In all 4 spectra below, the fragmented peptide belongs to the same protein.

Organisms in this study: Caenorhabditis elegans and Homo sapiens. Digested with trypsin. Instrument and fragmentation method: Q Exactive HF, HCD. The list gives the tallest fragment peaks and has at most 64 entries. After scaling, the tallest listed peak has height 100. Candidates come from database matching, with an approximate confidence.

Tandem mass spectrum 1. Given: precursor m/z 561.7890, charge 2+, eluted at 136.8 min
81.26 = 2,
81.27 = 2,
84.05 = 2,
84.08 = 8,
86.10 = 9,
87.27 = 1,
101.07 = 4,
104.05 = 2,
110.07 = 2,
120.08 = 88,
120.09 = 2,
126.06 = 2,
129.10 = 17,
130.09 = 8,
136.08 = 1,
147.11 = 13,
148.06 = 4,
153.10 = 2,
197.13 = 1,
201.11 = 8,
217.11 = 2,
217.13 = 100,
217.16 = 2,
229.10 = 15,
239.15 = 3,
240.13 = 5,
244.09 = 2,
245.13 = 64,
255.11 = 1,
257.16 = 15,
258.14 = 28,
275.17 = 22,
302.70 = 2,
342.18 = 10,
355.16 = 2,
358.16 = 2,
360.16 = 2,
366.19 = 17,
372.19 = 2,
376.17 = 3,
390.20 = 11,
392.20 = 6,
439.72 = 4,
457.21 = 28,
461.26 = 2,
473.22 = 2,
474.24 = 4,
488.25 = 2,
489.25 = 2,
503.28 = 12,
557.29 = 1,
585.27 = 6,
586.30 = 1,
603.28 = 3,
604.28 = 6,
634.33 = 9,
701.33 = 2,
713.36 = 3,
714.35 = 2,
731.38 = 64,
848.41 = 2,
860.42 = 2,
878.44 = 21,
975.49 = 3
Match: FPFPMLDQK
Conf.: secure
Other contenders: none in contention
Peak annotations:
immonium Q-NH3: 84.05
immonium K-NH3: 84.08
immonium L/I: 86.10
immonium Q: 101.07
immonium M: 104.05
immonium F: 120.08
y1-H2O: 129.10
y1-NH3: 130.09
y1: 147.11
PM-CO internal: 201.11
a2: 217.13
PM internal: 229.10
DQ internal: 244.09
b2: 245.13
y2-H2O: 257.16
y2-NH3: 258.14
y2: 275.17
PML internal: 342.18
MLD internal: 360.16
y6++: 366.19
y3-H2O: 372.19
FPM internal: 376.17
y3: 390.20
b3: 392.20
y7++: 439.72
PMLD internal: 457.21
a4: 461.26
PFPM internal: 473.22
y8++: 488.25
b4: 489.25
y4: 503.28
PMLDQ internal: 585.27
PFPML internal: 586.30
y5: 634.33
y6-H2O: 713.36
y6-NH3: 714.35
y6: 731.38
y7: 878.44
y8: 975.49

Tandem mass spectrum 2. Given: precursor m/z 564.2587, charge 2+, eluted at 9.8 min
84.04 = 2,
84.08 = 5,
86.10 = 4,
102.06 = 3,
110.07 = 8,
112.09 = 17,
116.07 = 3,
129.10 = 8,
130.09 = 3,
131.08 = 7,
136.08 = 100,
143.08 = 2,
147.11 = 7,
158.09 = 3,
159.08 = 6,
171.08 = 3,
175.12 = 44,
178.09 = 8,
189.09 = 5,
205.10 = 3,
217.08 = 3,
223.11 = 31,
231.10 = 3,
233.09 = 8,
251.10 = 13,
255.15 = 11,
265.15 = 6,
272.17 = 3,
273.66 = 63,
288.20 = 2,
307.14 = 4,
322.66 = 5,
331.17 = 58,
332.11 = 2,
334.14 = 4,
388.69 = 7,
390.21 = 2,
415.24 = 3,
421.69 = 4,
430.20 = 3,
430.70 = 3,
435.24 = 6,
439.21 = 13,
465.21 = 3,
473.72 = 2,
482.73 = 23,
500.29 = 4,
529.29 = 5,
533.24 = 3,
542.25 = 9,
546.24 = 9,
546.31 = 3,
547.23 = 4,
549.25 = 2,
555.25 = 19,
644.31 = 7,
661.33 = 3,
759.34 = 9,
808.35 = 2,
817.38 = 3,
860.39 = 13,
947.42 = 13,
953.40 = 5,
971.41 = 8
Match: YSTDDNTRR
Conf.: secure
Other contenders: none in contention
Peak annotations:
immonium R-NH3: 112.09
immonium Y: 136.08
y1-NH3: 158.09
ST-H2O internal: 171.08
y1: 175.12
ST internal: 189.09
TD internal: 217.08
a2: 223.11
b2-H2O: 233.09
b2: 251.10
y4-NH3++: 265.15
y4++: 273.66
y5-NH3++: 322.66
y5++: 331.17
TDD internal: 332.11
b3-H2O: 334.14
y6++: 388.69
y3-NH3: 415.24
y7-H2O++: 430.20
y7-NH3++: 430.70
y7++: 439.21
y8-H2O++: 473.72
y8++: 482.73
y4-NH3: 529.29
y4: 546.31
precursor-H2O++: 555.25
y5-NH3: 644.31
y5: 661.33
y6-NH3: 759.34
y7-NH3: 860.39
y8-NH3: 947.42
b8: 953.40

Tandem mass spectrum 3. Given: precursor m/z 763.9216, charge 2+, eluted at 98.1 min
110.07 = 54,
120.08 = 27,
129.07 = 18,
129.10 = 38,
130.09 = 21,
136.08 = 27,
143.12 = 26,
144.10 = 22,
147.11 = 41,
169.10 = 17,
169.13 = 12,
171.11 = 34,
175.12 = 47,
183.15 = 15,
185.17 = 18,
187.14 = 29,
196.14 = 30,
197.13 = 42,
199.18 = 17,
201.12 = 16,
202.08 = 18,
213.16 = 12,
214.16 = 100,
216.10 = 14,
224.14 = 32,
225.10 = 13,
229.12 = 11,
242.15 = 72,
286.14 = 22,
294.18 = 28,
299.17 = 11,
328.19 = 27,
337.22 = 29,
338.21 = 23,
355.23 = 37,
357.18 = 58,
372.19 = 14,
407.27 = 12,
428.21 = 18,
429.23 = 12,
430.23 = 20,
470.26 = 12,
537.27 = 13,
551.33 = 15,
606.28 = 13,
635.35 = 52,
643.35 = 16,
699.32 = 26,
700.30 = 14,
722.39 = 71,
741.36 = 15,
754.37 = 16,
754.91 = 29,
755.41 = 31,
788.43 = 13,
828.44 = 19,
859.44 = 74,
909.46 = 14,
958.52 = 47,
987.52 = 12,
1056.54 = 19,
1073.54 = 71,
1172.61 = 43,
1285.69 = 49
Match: QILVDVHSPSIYR
Conf.: secure
Other contenders: none in contention
Peak annotations:
immonium H: 110.07
immonium Y: 136.08
y1: 175.12
LV-CO internal: 185.17
SI internal: 201.12
LV internal: 213.16
a2: 214.16
b2-H2O: 224.14
HS internal: 225.10
b2: 242.15
LVD internal: 328.19
b3-H2O: 337.22
b3-NH3: 338.21
b3: 355.23
y7++: 430.23
y9++: 537.27
b5-H2O: 551.33
y5: 635.35
y11++: 643.35
y6: 722.39
precursor-NH3++: 755.41
b7-NH3: 788.43
y7: 859.44
y8: 958.52
y9: 1073.54
y10: 1172.61
y11: 1285.69

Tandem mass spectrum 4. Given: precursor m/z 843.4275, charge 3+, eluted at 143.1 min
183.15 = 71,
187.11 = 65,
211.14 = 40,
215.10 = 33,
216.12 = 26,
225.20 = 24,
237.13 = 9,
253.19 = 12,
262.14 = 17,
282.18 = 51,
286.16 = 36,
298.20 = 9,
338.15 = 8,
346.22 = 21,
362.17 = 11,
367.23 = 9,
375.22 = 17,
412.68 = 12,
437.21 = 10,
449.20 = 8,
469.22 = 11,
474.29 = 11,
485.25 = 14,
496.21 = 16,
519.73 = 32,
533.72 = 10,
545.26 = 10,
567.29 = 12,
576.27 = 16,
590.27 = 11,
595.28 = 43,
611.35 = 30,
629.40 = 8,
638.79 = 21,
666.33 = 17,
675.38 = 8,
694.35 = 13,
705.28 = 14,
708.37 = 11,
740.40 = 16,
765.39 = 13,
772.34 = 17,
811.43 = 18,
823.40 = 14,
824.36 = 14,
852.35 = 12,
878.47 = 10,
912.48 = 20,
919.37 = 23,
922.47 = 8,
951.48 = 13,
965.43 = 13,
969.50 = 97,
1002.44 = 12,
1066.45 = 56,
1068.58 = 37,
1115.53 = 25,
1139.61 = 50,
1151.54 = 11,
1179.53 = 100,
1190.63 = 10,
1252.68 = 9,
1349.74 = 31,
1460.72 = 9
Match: DVFSWHM[Oxidation]FLPIAVGTAEHVLDK
Conf.: secure
Other contenders: none in contention
Peak annotations:
LP-CO internal: 183.15
a2: 187.11
LP internal: 211.14
b2: 215.10
HV internal: 237.13
y2: 262.14
PIA internal: 282.18
AEH internal: 338.15
b3: 362.17
y3: 375.22
AEHV internal: 437.21
b4: 449.20
y4: 474.29
y9++: 485.25
b8++: 533.72
HM[Oxidation]FL internal: 545.26
b9++: 590.27
y5: 611.35
b10++: 638.79
y13++: 675.38
y6: 740.40
b6: 772.34
y7: 811.43
y8: 912.48
b7: 919.37
y9-H2O: 951.48
y9: 969.50
b8-CH4SO: 1002.44
b8: 1066.45
y10: 1068.58
b9-CH4SO: 1115.53
y11: 1139.61
a9: 1151.54
b9: 1179.53
y12: 1252.68
y13: 1349.74
b12: 1460.72

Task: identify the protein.
Peptidase_M13_N domain-containing protein (nep-17, O45569, Caenorhabditis elegans).